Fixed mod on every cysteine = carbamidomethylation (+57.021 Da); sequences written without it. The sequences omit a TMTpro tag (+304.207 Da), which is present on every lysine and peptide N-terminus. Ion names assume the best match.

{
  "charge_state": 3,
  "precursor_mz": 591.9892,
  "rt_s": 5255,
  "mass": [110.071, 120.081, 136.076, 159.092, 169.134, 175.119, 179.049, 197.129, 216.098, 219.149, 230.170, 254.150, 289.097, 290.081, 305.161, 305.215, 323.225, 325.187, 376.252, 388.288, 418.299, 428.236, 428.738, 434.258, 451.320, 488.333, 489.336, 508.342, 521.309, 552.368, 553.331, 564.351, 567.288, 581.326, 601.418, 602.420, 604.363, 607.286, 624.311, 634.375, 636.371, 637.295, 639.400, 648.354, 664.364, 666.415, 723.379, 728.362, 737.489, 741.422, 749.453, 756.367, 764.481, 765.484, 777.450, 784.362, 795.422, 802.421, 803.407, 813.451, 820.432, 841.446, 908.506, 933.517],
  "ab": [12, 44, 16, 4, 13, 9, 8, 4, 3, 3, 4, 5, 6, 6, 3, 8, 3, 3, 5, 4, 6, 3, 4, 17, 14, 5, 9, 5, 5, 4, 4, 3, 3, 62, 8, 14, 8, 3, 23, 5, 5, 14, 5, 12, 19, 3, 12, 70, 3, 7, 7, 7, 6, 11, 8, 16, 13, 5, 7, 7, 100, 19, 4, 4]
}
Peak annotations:
m/z 175.119: y1 +R
m/z 567.288: y5
m/z 624.311: y6 +G
m/z 723.379: y7 +V
m/z 820.432: y8 +P
m/z 933.517: y9 +L
m/z 434.258: b1 +E
m/z 581.326: b2 +F
m/z 728.362: b3 +M[+15.9949]
m/z 841.446: b4 +I
m/z 305.161: y2-NH3
m/z 607.286: y6-NH3
m/z 802.421: y8-H2O
m/z 803.407: y8-NH3
m/z 664.364: b3-CH4SO
m/z 777.450: b4-CH4SO
m/z 553.331: a2
m/z 813.451: a4
m/z 169.134: PV-CO internal
m/z 197.129: PV internal
m/z 216.098: GAS internal
m/z 254.150: PVG internal
m/z 325.187: PVGA internal
m/z 120.081: imm(F)
m/z 305.215: cleaved tag
ID: EFM[+15.9949]ILPVGASSFR
Probability: 0.99
Calculated mass: 1772.9456 Da
Error: +0.1 ppm
Intensity explained: 62%
Specificity: one end was not made by the enzyme
Order taken from the database: A9-F12

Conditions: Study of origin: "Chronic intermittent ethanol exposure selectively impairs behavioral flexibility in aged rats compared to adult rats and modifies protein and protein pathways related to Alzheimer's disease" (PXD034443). Origin (species): Rattus norvegicus. Conditions of this sample: material: hippocampus; time: young adult (8 weeks old at start); tmt mix: ethanol gavage and water gavage rats; fraction: 11. The protease used was trypsin. Data were collected on Q Exactive HF.